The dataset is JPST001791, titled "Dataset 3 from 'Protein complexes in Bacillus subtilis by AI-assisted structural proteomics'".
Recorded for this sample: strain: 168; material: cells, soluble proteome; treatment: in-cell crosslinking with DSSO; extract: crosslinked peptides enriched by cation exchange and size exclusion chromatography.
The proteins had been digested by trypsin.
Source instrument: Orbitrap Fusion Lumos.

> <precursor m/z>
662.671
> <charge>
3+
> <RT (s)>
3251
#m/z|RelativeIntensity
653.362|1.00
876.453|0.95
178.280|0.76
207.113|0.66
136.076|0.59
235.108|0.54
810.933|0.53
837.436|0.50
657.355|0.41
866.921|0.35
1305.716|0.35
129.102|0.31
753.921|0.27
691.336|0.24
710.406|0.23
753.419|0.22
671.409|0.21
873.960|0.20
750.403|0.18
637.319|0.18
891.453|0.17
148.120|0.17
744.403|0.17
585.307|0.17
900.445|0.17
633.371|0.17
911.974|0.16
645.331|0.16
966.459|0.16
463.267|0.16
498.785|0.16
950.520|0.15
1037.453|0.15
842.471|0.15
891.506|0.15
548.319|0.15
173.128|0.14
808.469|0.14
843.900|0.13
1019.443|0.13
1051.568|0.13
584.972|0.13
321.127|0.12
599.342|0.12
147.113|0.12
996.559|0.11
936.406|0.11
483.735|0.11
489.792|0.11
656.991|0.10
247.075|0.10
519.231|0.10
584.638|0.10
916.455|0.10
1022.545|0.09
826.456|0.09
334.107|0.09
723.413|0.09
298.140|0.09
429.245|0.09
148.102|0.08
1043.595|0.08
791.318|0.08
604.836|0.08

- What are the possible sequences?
  YAMDSLPETGIHPSQVLK
Certainty: confident, 99%

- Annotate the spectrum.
  653.362: y12++
876.453: y16++
207.113: a2
136.076: imm. Y
235.108: b2
810.933: y15++
1305.716: y12
129.102: y1-H2O
753.921: y14++ isotope
753.419: y14++
671.409: y6
585.307: y16+++ 2nd isotope
911.974: y17++
808.469: y7
584.972: y16+++ isotope
147.113: y1
489.792: y9++
656.991: parent-NH3+++
247.075: int MD
584.638: y16+++
334.107: int MDS
604.836: y11++